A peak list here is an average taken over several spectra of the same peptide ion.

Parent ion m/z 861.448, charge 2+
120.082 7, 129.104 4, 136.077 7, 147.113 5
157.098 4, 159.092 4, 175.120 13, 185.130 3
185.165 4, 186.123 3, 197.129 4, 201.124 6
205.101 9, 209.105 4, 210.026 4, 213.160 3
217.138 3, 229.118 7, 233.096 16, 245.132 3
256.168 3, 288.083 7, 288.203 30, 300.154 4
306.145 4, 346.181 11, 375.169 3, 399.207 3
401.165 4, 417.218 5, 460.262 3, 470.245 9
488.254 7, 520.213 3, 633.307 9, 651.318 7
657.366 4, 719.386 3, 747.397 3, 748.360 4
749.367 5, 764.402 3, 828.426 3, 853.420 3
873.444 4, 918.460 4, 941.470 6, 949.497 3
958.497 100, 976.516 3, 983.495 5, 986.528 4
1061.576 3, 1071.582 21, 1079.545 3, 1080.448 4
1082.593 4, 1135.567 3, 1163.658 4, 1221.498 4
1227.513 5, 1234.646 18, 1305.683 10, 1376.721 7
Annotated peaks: 175.12 y(1) +R | 288.20 y(2) +L | 958.50 y(9) | 1071.58 y(10) +L | 1234.65 y(11) +Y | 1305.68 y(12) +A | 1376.72 y(13) +A | 233.10 b(2) +TM | 346.18 b(3) +L | 417.22 b(4) +A | 488.25 b(5) +A | 651.32 b(6) +Y | 764.40 b(7) +L | 941.47 y(9)-17 | 399.21 b(4)-18 | 470.25 b(5)-18 | 633.31 b(6)-18 | 205.10 a(2) | 460.26 a(5) | 185.13 int LA | 201.12 int TV | 217.14 int ML-28 | 229.12 int DL | 245.13 int ML | 256.17 int LAA | 306.15 int AAY | 136.08 imm(Y)
What it could be:
1. TMLAAYLPGNSTVDLR (99%)
Formula: C75H124N20O24S; Monoisotopic mass: 1720.8818 Da; Source protein: Uncharacterized zinc-type alcohol dehydrogenase-like protein YphC (yphC, P77360); Position in protein: 3-18

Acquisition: Derived from Escherichia coli. Spectra were acquired by HCD fragmentation.